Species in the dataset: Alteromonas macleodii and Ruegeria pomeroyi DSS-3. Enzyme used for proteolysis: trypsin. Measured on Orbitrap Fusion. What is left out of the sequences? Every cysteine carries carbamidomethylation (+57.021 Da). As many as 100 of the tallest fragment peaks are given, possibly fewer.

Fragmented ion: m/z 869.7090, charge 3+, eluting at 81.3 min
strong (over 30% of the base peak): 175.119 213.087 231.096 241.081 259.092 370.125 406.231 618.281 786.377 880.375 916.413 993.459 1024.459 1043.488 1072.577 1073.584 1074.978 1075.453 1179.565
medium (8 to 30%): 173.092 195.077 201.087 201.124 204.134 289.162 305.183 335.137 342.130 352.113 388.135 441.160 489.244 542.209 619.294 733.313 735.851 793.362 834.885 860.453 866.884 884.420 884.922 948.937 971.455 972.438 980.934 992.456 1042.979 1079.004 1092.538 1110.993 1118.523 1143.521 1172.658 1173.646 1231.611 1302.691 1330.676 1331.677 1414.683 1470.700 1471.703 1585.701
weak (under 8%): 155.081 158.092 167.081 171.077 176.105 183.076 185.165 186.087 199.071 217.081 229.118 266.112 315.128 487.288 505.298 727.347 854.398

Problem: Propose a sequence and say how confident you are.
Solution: EEEATSEVM[Oxidation]DGPHSVIFDEAENR, probability 99%

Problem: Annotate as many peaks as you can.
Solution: [(155.08, "int GP"), (158.09, "y_1-NH3"), (173.09, "int AT"), (175.12, "y_1"), (183.08, "int EA-H2O"), (199.07, "int SE-H2O"), (201.09, "int EA"), (201.12, "int EV-CO"), (217.08, "int SE"), (229.12, "int EV"), (231.10, "a_2"), (241.08, "b_2-H2O"), (259.09, "b_2"), (289.16, "y_2"), (315.13, "int AEN"), (370.13, "b_3-H2O"), (388.14, "b_3"), (441.16, "b_4-H2O"), (489.24, "y_4"), (542.21, "b_5-H2O"), (618.28, "y_5"), (727.35, "y_13-NH3++"), (733.31, "y_6"), (735.85, "y_13++"), (793.36, "y_14++"), (834.89, "y_15-CH4SO++"), (866.88, "y_15++"), (880.38, "y_7"), (884.42, "y_16-CH4SO++"), (916.41, "y_16++"), (948.94, "y_17-CH4SO++"), (972.44, "y_17-NH3++"), (980.93, "y_17++"), (992.46, "y_18-CH4SO++"), (993.46, "y_8"), (1024.46, "y_18++"), (1042.98, "y_19-CH4SO++"), (1043.49, "y_19-CH4SO++ iso1"), (1074.98, "y_19++"), (1092.54, "y_9"), (1179.57, "y_10"), (1470.70, "y_13"), (1471.70, "y_13 iso1"), (1585.70, "y_14")]

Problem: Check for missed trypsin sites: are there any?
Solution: There are none.

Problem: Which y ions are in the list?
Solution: y1, y2, y4, y5, y6, y7, y8, y9, y10, y13, y14, y15, y16, y17, y18 and y19.